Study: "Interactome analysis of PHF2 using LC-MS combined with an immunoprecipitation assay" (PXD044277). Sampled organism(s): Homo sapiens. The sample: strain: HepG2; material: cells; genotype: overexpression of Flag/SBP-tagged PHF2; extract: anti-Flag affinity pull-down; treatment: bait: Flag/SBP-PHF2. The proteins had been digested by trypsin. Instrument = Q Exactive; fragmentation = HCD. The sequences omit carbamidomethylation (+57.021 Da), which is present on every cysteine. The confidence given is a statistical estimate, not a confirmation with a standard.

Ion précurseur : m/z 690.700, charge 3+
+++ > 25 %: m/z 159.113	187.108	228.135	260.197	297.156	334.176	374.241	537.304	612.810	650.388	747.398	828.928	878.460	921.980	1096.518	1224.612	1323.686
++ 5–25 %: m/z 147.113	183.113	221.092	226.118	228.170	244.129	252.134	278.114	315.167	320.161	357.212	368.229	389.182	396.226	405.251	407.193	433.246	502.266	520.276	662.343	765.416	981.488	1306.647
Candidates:
* AGVSVYGIVKDSEDIYNLK - firm
Matched intensity: 91%
Protein's organism: Homo sapiens
Stretches of unproven order: A1-V3, Y6-I8, S12-E13
Peak assignments:
147.113: y1+
159.113: internal VS-CO
187.108: internal VS
221.092: internal YG
228.135: b3+
228.170: internal VK
244.129: internal KD
260.197: y2+
278.114: internal YN
297.156: b4-H2O+
315.167: b4+
320.161: internal VYG
334.176: internal YGI
357.212: y3-NH3+
374.241: y3+
396.226: b5-H2O+
407.193: internal SVYG
433.246: internal VYGI
520.276: y4-NH3+
537.304: y4+
612.810: y10++
650.388: y5+
662.343: y11++
747.398: b8+
765.416: y6+
828.928: y14++
878.460: y15++
921.980: y16++
981.488: y8+
1096.518: y9+
1224.612: y10+
1306.647: y11-NH3+
1323.686: y11+